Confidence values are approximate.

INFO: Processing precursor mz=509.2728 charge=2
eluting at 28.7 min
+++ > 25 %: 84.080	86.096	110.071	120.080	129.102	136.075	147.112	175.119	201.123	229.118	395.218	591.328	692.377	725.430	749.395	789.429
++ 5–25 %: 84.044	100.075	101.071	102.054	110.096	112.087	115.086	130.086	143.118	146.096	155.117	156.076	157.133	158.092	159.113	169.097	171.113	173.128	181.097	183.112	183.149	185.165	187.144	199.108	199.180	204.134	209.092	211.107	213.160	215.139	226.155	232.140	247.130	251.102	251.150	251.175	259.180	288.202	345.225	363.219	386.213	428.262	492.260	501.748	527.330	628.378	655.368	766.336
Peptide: VEPTVM[+15.9949]LGR, near certain, 99%
Elemental formula: C43H76N12O14S; Calculated monoisotopic mass: 1016.5325 Da; Precursor mass error: -1.4 ppm; Cleavages seen: 7 of 8; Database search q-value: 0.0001; Taxon: Prevotella intermedia; Stretches of unproven order: V1-E2
Assigned peaks:
  84.04 E-H2O immonium
  86.10 L/I immonium
  102.05 E immonium
  112.09 R-NH3 immonium
  158.09 y1-NH3
  175.12 y1
  201.12 a2
  211.11 b2-H2O
  229.12 b2
  232.14 y2
  345.23 y3
  363.22 y7-CH4SO(2+)
  386.21 y7-H2O(2+)
  395.22 y7(2+)
  428.26 y4-CH4SO
  492.26 y4
  527.33 y5-CH4SO
  591.33 y5
  628.38 y6-CH4SO
  692.38 y6
  725.43 y7-CH4SO
  789.43 y7

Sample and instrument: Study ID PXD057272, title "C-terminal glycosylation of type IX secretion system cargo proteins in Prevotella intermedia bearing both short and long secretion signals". Sample from Prevotella intermedia ATCC 25611 = DSM 20706. Anaerobic culture 24 h; membrane, vesicle and culture fluid fractions; partial TFMS deglycosylation; SDS-PAGE into 12 gel segments, in-gel trypsin digestion; nanoLC-MS/MS on Orbitrap Fusion Lumos with FAIMS (-25/-45 V), HCD and targeted CID. Sample details: strain: ATCC 25611; medium: brain-heart infusion and tryptic soy broth with hemin, vitamin K and cysteine; time: 24 h growth. Protein cleavage by trypsin. Instrument used: Orbitrap Fusion Lumos.